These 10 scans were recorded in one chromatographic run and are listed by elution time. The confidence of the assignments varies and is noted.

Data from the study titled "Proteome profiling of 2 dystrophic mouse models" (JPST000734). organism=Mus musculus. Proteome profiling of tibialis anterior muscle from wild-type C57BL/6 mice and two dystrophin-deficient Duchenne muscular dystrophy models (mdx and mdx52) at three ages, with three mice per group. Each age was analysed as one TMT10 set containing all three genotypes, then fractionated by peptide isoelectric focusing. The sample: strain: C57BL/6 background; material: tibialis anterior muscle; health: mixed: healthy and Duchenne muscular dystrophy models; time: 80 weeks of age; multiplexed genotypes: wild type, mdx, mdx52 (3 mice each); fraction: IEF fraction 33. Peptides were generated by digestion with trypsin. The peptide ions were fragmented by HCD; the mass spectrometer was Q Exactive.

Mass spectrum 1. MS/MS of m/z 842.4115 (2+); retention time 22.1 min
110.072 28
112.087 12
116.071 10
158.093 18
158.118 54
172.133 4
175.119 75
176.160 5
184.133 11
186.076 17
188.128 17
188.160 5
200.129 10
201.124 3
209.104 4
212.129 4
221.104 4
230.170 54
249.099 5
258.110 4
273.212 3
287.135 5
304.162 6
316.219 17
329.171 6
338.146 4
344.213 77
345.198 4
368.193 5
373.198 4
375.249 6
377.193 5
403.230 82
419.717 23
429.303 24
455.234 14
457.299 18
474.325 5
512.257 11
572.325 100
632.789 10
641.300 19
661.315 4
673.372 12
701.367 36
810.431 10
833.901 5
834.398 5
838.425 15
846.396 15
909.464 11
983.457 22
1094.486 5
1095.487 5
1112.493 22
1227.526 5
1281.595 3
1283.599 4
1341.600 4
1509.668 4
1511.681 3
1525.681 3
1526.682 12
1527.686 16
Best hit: (+229.16)-NIDEHANE(+14.02)DVER
Match confidence: moderate
Not ruled out: (+229.16)-NIDEHANED(+14.02)VER (very low)
Source protein: Ras-related protein Rab-10 (Rab10, P61027)
Residues: 106-117
Ion assignments for the leading candidate: 175.119 [y(1)], 304.162 [y(2)], 403.230 [y(3)], 661.315 [y(5)], 846.396 [y(7)], 983.457 [y(8)], 1112.493 [y(9)], 1227.526 [y(10)], 344.213 [b(1)], 457.299 [b(2)], 572.325 [b(3)], 701.367 [b(4)], 838.425 [b(5)], 909.464 [b(6)], 455.234 [b(6) 2+], 512.257 [b(7) 2+], 1281.595 [b(9)], 641.300 [b(9) 2+], 158.093 [y(1)-NH3], 287.135 [y(2)-NH3], 1094.486 [y(9)-H2O], 632.789 [b(9)-NH3 2+], 316.219 [a(1)], 429.303 [a(2)], 673.372 [a(4)], 810.431 [a(5)], 833.901 [precursor-NH3 2+], 209.104 [int(HA)], 258.110 [int(NE(+14.02))], 338.146 [int(EHA)], 110.072 [imm H], 112.087 [imm R-NH3], 230.170 [cleaved tag], 834.398 [precursor-NH3 2+ M+1], 1095.487 [y(9)-H2O M+1]

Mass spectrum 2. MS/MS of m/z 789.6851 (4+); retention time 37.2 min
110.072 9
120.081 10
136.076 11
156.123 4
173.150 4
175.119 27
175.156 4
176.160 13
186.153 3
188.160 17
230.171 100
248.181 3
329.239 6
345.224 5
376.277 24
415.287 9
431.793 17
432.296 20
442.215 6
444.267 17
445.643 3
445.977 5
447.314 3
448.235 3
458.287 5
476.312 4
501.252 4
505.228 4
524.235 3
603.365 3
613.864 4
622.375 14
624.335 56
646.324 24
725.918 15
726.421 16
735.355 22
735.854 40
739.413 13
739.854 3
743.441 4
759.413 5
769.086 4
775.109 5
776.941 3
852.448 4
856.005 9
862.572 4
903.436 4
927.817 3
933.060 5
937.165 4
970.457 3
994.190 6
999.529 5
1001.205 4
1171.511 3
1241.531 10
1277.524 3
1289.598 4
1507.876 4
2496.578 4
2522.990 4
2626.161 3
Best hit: (+229.16)-VDSDITNEADGK(+229.16)PQTFDK(+229.16)EK(+229.16) isolated at M+2
Match confidence: high
Not ruled out: none
Matched intensity: 43%
Source protein: Interferon-inducible GTPase 1 (Iigp1, Q9QZ85)
Residues: 185-204
Residues whose order the peaks leave open: S3-D4, T6-D10, P13-D17, K18-E19
Ion assignments: 376.277 [y(1)], 862.572 [y(3)], 431.793 [y(3) 2+], 725.918 [y(8) 2+], 603.365 [y(9) 3+], 933.060 [y(10) 2+], 622.375 [y(10) 3+], 329.239 [b(1)], 444.267 [b(2)], 646.324 [b(4)], 759.413 [b(5)], 1289.598 [b(10)], 852.448 [b(12) 2+], 120.081 [imm F], 230.171 [cleaved tag], 432.296 [y(3) 2+ M+1], 726.421 [y(8) 2+ M+1]

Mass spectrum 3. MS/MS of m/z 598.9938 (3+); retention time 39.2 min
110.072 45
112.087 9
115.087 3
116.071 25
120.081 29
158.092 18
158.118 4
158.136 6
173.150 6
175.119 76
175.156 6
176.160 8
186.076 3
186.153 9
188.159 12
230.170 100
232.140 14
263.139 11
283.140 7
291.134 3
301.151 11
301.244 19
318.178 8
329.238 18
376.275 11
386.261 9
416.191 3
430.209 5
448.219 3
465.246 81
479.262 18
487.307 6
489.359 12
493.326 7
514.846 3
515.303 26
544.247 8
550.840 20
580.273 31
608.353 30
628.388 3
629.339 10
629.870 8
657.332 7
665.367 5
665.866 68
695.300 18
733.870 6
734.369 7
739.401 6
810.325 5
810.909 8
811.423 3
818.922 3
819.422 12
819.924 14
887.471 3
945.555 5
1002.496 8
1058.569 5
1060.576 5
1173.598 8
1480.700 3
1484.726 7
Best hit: (+229.16)-VGELK(+229.16)DDDFE(+14.02)R
Match confidence: high
Not ruled out: none
Mass error: +1.7 ppm
Matched intensity: 66%
Source protein: Dual specificity mitogen-activated protein kinase kinase 2 (Map2k2, Q63932)
Residues: 64-74
Residues whose order the peaks leave open: none
Ion assignments: 175.119 [y(1)], 318.178 [y(2)], 465.246 [y(3)], 580.273 [y(4)], 695.300 [y(5)], 810.325 [y(6)], 733.870 [y(10) 2+], 329.238 [b(1)], 386.261 [b(2)], 515.303 [b(3)], 628.388 [b(4)], 493.326 [b(5) 2+], 550.840 [b(6) 2+], 608.353 [b(7) 2+], 665.866 [b(8) 2+], 739.401 [b(9) 2+], 158.092 [y(1)-NH3], 301.151 [y(2)-NH3], 448.219 [y(3)-NH3], 301.244 [a(1)], 487.307 [a(3)], 263.139 [int(FE(+14.02)-CO)], 291.134 [int(FE(+14.02))], 112.087 [imm R-NH3], 120.081 [imm F], 230.170 [cleaved tag], 734.369 [y(10) 2+ M+1]

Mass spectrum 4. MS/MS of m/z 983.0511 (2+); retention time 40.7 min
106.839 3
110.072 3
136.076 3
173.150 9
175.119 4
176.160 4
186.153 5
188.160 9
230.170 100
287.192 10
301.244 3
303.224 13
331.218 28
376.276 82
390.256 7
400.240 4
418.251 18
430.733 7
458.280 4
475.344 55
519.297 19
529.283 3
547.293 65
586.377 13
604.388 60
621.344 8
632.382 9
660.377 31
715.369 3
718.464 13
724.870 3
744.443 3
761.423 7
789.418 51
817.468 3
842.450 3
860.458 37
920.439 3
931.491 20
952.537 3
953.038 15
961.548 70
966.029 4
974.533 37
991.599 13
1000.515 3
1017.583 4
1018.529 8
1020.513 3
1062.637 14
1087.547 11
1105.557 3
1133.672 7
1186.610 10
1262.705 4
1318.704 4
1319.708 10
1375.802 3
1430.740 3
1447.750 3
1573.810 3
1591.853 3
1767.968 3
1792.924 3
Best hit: (+229.16)-TSELEAASSVREVK(+229.16) isolated at M+1
Match confidence: high
Not ruled out: none
Matched intensity: 68%
Source protein: Titin (Ttn, A2ASS6)
Residues: 34291-34304
Residues whose order the peaks leave open: V10-R11
Ion assignments: 376.276 [y(1)], 475.344 [y(2)], 604.388 [y(3)], 331.218 [b(1)], 418.251 [b(2)], 547.293 [b(3)], 660.377 [b(4)], 789.418 [b(5)], 860.458 [b(6)], 931.491 [b(7)], 1018.529 [b(8)], 1105.557 [b(9)], 586.377 [y(3)-H2O], 400.240 [b(2)-H2O], 529.283 [b(3)-H2O], 842.450 [b(6)-H2O], 1000.515 [b(8)-H2O], 1087.547 [b(9)-H2O], 1186.610 [b(10)-H2O], 303.224 [a(1)], 390.256 [a(2)], 519.297 [a(3)], 632.382 [a(4)], 761.423 [a(5)], 230.170 [cleaved tag]

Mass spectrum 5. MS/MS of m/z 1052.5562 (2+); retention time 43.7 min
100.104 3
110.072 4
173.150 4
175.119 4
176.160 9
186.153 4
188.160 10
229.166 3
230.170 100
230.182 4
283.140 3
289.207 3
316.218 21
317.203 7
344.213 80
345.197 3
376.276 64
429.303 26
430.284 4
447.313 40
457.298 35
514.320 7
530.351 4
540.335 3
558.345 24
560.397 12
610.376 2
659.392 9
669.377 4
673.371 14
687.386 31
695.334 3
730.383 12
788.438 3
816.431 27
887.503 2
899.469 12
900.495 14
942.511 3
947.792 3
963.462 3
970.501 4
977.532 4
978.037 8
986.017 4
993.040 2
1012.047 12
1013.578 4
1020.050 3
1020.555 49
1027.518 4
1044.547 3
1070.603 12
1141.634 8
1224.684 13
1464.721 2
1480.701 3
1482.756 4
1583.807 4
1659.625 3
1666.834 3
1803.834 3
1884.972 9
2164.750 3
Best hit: (+229.16)-NLTEEM(+15.99)AGLD(-18.01)ENIAK(+229.16)
Match confidence: moderate
Not ruled out: (+229.16)-NLTEEM(+15.99)AGLDE(-18.01)NIAK(+229.16) (very low)
Ion assignments for the leading candidate: 376.276 [y(1)], 447.313 [y(2)], 560.397 [y(3)], 900.495 [y(6)], 1013.578 [y(7)], 1070.603 [y(8)], 1141.634 [y(9)], 344.213 [b(1)], 457.298 [b(2)], 558.345 [b(3)], 687.386 [b(4)], 816.431 [b(5)], 963.462 [b(6)], 430.284 [y(2)-NH3], 1224.684 [y(10)-CH4SO], 1482.756 [y(12)-CH4SO], 1583.807 [y(13)-CH4SO], 540.335 [b(3)-H2O], 669.377 [b(4)-H2O], 899.469 [b(6)-CH4SO], 970.501 [b(7)-CH4SO], 316.218 [a(1)], 429.303 [a(2)], 530.351 [a(3)], 659.392 [a(4)], 788.438 [a(5)], 1020.555 [precursor-CH4SO 2+], 230.170 [cleaved tag]

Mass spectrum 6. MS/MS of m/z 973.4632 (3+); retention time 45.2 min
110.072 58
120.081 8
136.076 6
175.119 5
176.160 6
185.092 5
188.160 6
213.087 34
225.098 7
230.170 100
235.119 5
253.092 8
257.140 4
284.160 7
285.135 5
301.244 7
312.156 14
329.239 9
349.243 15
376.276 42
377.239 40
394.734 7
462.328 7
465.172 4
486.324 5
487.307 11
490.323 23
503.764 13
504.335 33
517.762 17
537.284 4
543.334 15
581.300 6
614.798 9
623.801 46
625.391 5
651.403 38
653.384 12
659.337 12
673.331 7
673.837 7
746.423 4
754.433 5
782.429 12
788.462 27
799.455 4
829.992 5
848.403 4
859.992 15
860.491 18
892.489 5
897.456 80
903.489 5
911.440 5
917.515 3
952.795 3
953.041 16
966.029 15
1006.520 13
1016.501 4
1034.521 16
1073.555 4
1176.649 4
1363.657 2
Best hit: (+229.16)-FIYEN(+0.98)HPDVFSDSSM(+15.99)DHFQK(+229.16)
Match confidence: very high
Not ruled out: none
Mass error: +1.5 ppm
Matched intensity: 79%
Source protein: Myozenin-1 (Myoz1, Q9JK37)
Residues: 70-89
Residues whose order the peaks leave open: P7-D8, F10-M15
Ion assignments: 376.276 [y(1)], 504.335 [y(2)], 651.403 [y(3)], 788.462 [y(4)], 394.734 [y(4) 2+], 903.489 [y(5)], 377.239 [b(1)], 490.323 [b(2)], 653.384 [b(3)], 782.429 [b(4)], 897.456 [b(5)], 1034.521 [b(6)], 517.762 [b(6) 2+], 623.801 [b(8) 2+], 673.331 [b(9) 2+], 486.324 [y(2)-H2O], 487.307 [y(2)-NH3], 1073.555 [y(7)-CH4SO], 1016.501 [b(6)-H2O], 614.798 [b(8)-H2O 2+], 349.243 [a(1)], 462.328 [a(2)], 625.391 [a(3)], 754.433 [a(4)], 1006.520 [a(6)], 185.092 [int(PD-CO)], 213.087 [int(PD)], 225.098 [int(N(+0.98)H-CO)], 235.119 [int(HP)], 253.092 [int(N(+0.98)H)], 257.140 [int(HF-CO)], 285.135 [int(HF)], 312.156 [int(PDV)], 465.172 [int(N(+0.98)HPD)], 110.072 [imm H], 120.081 [imm F], 136.076 [imm Y], 230.170 [cleaved tag], 673.837 [b(9) 2+ M+1]

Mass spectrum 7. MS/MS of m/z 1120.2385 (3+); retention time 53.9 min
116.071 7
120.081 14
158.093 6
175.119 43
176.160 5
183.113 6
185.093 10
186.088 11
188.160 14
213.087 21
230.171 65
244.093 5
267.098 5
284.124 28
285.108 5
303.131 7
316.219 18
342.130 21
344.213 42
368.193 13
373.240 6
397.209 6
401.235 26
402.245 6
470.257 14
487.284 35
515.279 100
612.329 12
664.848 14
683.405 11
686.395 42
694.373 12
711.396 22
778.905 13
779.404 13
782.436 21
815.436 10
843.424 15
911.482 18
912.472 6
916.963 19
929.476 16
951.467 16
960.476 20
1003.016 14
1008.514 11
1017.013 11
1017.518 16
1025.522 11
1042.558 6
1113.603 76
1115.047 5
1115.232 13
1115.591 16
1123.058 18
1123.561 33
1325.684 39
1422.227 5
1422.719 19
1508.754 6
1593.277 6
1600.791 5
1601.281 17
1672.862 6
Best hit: (+229.16)-NGNPVAENFRVEEFSLPDALNEGQVQVR isolated at M+1
Match confidence: very high
Not ruled out: none
Matched intensity: 85%
Source protein: Prostaglandin reductase 2 (Ptgr2, Q8VDQ1)
Residues: 15-42
Residues whose order the peaks leave open: F9-R10, V11-E12, P17-D18, G23-V25, Q26-V27
Ion assignments: 175.119 [y(1)], 402.245 [y(3)], 686.395 [y(6)], 815.436 [y(7)], 929.476 [y(8)], 1042.558 [y(9)], 1113.603 [y(10)], 1325.684 [y(12)], 1672.862 [y(15)], 1422.227 [y(25) 2+], 344.213 [b(1)], 401.235 [b(2)], 515.279 [b(3)], 612.329 [b(4)], 711.396 [b(5)], 782.436 [b(6)], 911.482 [b(7)], 1025.522 [b(8)], 664.848 [b(10) 2+], 778.905 [b(12) 2+], 843.424 [b(13) 2+], 916.963 [b(14) 2+], 960.476 [b(15) 2+], 1017.013 [b(16) 2+], 1123.058 [b(18) 2+], 158.093 [y(1)-NH3], 1508.754 [y(14)-NH3], 694.373 [b(5)-NH3], 951.467 [b(15)-H2O 2+], 316.219 [a(1)], 373.240 [a(2)], 487.284 [a(3)], 683.405 [a(5)], 185.093 [int(PD-CO)], 186.088 [int(GQ)], 213.087 [int(PD)], 244.093 [int(EN)], 284.124 [int(PDA)], 368.193 [int(GNPV)], 397.209 [int(PVAE)], 120.081 [imm F], 230.171 [cleaved tag], 779.404 [b(12) 2+ M+1], 1017.518 [b(16) 2+ M+1], 1123.561 [b(18) 2+ M+1], 1422.719 [y(25) 2+ M+1]

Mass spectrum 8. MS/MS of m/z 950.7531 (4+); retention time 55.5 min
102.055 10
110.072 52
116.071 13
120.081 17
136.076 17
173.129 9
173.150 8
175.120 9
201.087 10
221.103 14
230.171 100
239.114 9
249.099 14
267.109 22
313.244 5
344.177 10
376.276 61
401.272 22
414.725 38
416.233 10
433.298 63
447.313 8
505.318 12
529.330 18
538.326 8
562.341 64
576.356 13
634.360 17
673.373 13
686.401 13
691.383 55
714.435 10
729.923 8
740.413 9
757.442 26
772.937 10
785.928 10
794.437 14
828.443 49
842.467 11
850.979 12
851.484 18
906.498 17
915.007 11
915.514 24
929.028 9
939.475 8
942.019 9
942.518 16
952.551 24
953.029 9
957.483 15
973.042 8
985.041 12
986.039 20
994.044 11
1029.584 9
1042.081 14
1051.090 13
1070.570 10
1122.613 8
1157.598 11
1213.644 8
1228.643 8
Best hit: (+229.16)-KQVEQEK(+229.16)C(+57.02)ELQAALEEAEASLEHEEGK(+229.16)
Match confidence: high
Not ruled out: none
Mass error: +7.3 ppm
Matched intensity: 49%
Residues whose order the peaks leave open: K1-E4, Q5-E18
Ion assignments: 376.276 [y(1)], 433.298 [y(2)], 562.341 [y(3)], 691.383 [y(4)], 828.443 [y(5)], 414.725 [y(5) 2+], 957.483 [y(6)], 1070.570 [y(7)], 1157.598 [y(8)], 1228.643 [y(9)], 714.435 [b(4)], 673.373 [y(4)-H2O], 939.475 [y(6)-H2O], 1213.644 [b(17)-NH3 2+], 102.055 [imm E], 110.072 [imm H], 230.171 [cleaved tag]

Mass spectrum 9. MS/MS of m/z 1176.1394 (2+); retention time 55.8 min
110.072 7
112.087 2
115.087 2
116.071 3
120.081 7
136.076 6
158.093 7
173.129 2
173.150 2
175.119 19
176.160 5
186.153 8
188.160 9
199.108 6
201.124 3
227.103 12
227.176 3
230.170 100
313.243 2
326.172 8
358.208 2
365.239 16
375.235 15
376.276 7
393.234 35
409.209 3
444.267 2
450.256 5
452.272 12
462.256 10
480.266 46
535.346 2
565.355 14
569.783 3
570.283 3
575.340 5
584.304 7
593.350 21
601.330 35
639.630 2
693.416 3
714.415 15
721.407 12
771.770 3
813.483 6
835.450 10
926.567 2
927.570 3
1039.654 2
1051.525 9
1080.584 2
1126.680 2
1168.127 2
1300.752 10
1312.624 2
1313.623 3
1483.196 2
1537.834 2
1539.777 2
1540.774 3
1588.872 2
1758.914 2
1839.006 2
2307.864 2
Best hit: (+229.16)-YSIQNTDSSSLLVIPQ(+0.98)VTR
Match confidence: very high
Not ruled out: none
Mass error: +2.5 ppm
Matched intensity: 83%
Source protein: Titin (Ttn, A2ASS6)
Residues: 29107-29125
Residues whose order the peaks leave open: T6-D7, P15-Q16, V17-T18
Ion assignments: 175.119 [y(1)], 375.235 [y(3)], 601.330 [y(5)], 714.415 [y(6)], 813.483 [y(7)], 926.567 [y(8)], 1039.654 [y(9)], 1126.680 [y(10)], 1300.752 [y(12)], 1758.914 [y(16)], 393.234 [b(1)], 480.266 [b(2)], 593.350 [b(3)], 721.407 [b(4)], 835.450 [b(5)], 1051.525 [b(7)], 1312.624 [b(10)], 158.093 [y(1)-NH3], 358.208 [y(3)-NH3], 584.304 [y(5)-NH3], 462.256 [b(2)-H2O], 575.340 [b(3)-H2O], 365.239 [a(1)], 452.272 [a(2)], 565.355 [a(3)], 693.416 [a(4)], 173.129 [int(SI-CO)], 199.108 [int(PQ(+0.98)-CO)], 201.124 [int(SI)], 227.103 [int(PQ(+0.98))], 227.176 [int(LL)], 326.172 [int(PQ(+0.98)V)], 112.087 [imm R-NH3], 136.076 [imm Y], 230.170 [cleaved tag], 1313.623 [b(10) M+1]

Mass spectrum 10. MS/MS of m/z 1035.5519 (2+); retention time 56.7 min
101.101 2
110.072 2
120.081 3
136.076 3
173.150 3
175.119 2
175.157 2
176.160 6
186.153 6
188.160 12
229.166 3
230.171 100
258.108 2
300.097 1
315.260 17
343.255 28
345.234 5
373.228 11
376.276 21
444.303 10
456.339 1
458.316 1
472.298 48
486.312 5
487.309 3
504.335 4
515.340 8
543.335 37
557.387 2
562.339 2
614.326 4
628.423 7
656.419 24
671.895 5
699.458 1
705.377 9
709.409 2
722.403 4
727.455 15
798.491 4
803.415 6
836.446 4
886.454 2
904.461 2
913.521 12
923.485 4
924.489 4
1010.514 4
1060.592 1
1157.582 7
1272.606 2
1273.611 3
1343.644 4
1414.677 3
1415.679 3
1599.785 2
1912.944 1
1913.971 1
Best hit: (+229.16)-LEALAADFSSNW(+31.99)QK(+229.16)
Match confidence: high
Not ruled out: none
Mass error: +2.8 ppm
Matched intensity: 81%
Residues whose order the peaks leave open: none
Ion assignments: 376.276 [y(1)], 504.335 [y(2)], 722.403 [y(3)], 836.446 [y(4)], 923.485 [y(5)], 1010.514 [y(6)], 1157.582 [y(7)], 1272.606 [y(8)], 1343.644 [y(9)], 1414.677 [y(10)], 343.255 [b(1)], 472.298 [b(2)], 543.335 [b(3)], 656.419 [b(4)], 727.455 [b(5)], 798.491 [b(6)], 913.521 [b(7)], 1060.592 [b(8)], 487.309 [y(2)-NH3], 705.377 [y(3)-NH3], 315.260 [a(1)], 444.303 [a(2)], 515.340 [a(3)], 628.423 [a(4)], 699.458 [a(5)], 258.108 [int(AAD)], 120.081 [imm F], 230.171 [cleaved tag], 924.489 [y(5) M+1], 1273.611 [y(8) M+1], 1415.679 [y(10) M+1]